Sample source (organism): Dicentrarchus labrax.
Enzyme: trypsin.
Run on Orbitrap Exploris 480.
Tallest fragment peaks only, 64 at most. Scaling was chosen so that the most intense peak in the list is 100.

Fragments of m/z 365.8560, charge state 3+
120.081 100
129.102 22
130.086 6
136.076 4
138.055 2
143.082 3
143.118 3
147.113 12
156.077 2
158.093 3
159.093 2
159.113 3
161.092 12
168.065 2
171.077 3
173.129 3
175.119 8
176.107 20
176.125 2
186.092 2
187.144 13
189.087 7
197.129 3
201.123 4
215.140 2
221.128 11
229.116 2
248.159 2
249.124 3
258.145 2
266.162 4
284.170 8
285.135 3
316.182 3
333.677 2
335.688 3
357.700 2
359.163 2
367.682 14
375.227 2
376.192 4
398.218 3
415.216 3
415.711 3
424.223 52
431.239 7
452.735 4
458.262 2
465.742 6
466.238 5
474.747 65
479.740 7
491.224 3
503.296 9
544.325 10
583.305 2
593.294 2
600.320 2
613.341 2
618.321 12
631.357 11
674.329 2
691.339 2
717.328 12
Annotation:
y1 175.12
y3 376.19
y4 491.22
y6^2 367.68
y7^2 424.22
y8^2 474.75
b2 249.12
y1-17 158.09
y3-17 359.16
y6-17 717.33
y7-18^2 415.22
y7-17^2 415.71
y8-18^2 465.74
y8-17^2 466.24
a2 221.13
int. IS-28 173.13
int. TI-28 187.14
int. TI-18 197.13
int. IS 201.12
int. TI 215.14
immonium F 120.08
Call: FTISRDNSR
Probability: 0.99
Modified residues: none
Molecular formula: C45H74N16O16
Matched intensity: 60%
Cleavages seen: 6 of 8
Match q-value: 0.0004
Observed mass: 1094.546 Da
Residues the ladder does not order: S4-R5, N7-S8